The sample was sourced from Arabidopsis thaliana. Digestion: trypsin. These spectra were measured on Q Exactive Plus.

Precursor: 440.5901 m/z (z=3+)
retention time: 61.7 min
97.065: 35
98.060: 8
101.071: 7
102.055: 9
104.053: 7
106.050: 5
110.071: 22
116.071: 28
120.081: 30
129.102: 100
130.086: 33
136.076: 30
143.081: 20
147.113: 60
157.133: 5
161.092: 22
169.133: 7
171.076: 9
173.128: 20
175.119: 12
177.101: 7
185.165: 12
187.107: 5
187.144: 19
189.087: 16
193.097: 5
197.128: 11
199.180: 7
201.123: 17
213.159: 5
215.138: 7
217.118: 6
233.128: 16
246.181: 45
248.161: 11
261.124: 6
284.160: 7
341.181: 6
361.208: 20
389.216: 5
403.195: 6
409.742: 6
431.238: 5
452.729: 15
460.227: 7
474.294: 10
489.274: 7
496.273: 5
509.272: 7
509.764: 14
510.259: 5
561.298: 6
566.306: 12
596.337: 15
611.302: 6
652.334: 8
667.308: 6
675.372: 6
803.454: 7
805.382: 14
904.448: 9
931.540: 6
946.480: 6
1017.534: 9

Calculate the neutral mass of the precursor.
With 1.00728 as the proton mass, (m/z − 1.00728) × 3 = 1318.748 Da.

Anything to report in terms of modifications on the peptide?
Yes. Present: deamidation on N9.

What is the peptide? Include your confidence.
KPYKDTLIN[+0.9840]VK
ID confidence: 0.99

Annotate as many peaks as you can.
y1-H2O at 129.102; y1-NH3 at 130.086; Y immonium at 136.076; y1 at 147.113; y2 at 246.181; y3 at 361.208; b3 at 389.216; y4 at 474.294; y10++ at 596.337; y7 at 803.454; y8 at 931.540

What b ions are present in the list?
b3.

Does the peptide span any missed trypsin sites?
n = 1; after K4.

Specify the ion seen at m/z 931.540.
What appears at m/z 931.540 is y8, namely the last 8 residues (KDTLINVK), charge 1+.

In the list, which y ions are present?
y1, y2, y3, y4, y7, y8 and y10.